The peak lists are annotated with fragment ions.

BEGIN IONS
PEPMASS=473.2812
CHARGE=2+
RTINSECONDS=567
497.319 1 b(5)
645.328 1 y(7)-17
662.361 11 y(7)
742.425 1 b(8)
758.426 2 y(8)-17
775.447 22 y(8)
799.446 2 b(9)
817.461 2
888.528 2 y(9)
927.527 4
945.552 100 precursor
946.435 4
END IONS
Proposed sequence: GLLGRTGSGK
P(correct): 99%
Calculated monoisotopic mass: 944.5403 Da
Explained intensity: 93%
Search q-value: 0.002
Source protein: Cystic fibrosis transmembrane conductance regulator (CFTR, P13569)
Protein positions: 1241-1250

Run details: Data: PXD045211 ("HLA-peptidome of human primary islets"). The sample under study is from Homo sapiens. Sample conditions: material: pancreatic islets; clinical group: non-diabetic donor; treatment: none (untreated); extract: HLA class I-bound peptides (W6/32 immunoprecipitation). The peptides under study were measured in the absence of a protease digestion step. The instrument in this experiment was timsTOF SCP.